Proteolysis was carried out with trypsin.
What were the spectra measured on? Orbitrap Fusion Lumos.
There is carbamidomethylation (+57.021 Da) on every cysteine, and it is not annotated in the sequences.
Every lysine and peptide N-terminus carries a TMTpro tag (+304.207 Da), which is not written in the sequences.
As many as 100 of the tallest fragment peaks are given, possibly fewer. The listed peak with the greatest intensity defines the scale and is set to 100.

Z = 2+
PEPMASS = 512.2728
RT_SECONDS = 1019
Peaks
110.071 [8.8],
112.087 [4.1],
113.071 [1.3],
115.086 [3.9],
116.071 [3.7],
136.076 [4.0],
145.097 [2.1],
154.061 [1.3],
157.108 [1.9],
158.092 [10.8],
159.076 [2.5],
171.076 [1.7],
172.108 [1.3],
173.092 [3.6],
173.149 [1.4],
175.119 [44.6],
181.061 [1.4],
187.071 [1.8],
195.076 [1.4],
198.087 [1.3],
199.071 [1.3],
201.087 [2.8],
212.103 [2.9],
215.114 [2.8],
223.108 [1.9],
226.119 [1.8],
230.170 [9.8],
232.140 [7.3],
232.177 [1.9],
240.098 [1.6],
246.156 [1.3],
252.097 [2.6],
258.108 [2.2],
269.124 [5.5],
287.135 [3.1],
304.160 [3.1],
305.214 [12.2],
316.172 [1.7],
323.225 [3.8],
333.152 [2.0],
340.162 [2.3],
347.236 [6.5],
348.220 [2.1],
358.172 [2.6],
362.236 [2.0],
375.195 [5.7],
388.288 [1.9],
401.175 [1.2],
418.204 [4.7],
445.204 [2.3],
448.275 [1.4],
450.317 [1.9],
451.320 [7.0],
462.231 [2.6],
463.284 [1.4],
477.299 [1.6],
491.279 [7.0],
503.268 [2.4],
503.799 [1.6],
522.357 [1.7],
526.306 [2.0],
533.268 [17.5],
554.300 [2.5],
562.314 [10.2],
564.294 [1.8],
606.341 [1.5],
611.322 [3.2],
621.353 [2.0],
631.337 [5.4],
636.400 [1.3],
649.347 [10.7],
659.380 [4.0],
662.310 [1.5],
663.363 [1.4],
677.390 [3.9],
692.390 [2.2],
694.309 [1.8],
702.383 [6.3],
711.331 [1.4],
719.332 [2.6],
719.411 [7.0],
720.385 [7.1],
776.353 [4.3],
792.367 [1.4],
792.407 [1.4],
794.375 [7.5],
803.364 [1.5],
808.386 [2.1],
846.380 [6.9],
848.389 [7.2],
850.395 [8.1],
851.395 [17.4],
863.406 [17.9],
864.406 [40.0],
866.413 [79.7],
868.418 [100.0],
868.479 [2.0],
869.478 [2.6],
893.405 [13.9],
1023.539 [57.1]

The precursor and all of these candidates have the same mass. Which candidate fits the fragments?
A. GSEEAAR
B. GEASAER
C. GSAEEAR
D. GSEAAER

Candidate B, GEASAER. Totals of matched b and y ions: 4 for A, 11 for B, 6 for C and 7 for D.

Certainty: confident
Interpreted peaks: 112.087 (imm(R-NH3)), 157.108 (y1-H2O), 158.092 (y1-NH3), 175.119 (y1), 223.108 (y4-NH3^2), 287.135 (y2-NH3), 304.160 (y2), 305.214 (intact tag), 358.172 (y3-NH3), 362.236 (b1), 375.195 (y3), 445.204 (y4-NH3), 462.231 (y4), 463.284 (a2), 491.279 (b2), 503.268 (p-H2O^2), 533.268 (y5), 562.314 (b3), 621.353 (a4), 631.337 (b4-H2O), 649.347 (b4), 662.310 (y6), 692.390 (a5), 720.385 (b5), 1023.539 (p)